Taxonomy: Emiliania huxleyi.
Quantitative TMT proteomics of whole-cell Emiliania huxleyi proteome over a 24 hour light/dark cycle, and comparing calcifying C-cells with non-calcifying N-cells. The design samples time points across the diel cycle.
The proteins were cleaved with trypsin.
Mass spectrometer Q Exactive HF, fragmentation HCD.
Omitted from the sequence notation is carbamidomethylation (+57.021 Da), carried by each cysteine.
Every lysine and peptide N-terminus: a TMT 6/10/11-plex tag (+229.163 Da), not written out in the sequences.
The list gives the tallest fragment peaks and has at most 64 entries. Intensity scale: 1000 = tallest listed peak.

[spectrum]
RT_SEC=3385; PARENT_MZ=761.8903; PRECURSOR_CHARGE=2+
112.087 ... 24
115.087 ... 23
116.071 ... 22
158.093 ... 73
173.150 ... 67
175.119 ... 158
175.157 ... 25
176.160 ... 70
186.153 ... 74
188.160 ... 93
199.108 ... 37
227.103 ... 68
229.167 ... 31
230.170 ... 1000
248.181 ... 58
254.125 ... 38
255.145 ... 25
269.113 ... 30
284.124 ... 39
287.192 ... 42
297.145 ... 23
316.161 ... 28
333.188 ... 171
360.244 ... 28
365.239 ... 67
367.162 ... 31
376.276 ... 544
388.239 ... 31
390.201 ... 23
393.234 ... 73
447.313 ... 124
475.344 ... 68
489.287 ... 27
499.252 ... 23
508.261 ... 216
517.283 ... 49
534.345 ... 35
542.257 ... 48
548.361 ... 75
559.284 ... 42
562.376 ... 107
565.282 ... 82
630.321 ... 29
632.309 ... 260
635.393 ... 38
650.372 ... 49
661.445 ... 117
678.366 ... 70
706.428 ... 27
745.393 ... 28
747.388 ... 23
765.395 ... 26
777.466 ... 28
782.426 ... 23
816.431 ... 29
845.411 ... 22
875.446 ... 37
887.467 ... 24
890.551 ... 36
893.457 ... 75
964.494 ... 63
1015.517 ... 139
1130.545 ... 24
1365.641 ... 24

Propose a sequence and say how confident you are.
YDGLSQAPEGTR, probability 99%

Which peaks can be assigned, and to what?
y1 175.119, y3 333.188, y5 559.284, y6 630.321, y8 845.411, y10 1015.517, y11 1130.545, b1 393.234, b2 508.261, b3 565.282, b4 678.366, b5 765.395, b6 893.457, b7 964.494, y1-NH3 158.093, y3-NH3 316.161, y5-NH3 542.257, y10-H2O 2+ 499.252, b5-H2O 747.388, b6-H2O 875.446, a1 365.239, a4 650.372, int PEG 284.124, R-NH3 immonium 112.087, tag ion 230.170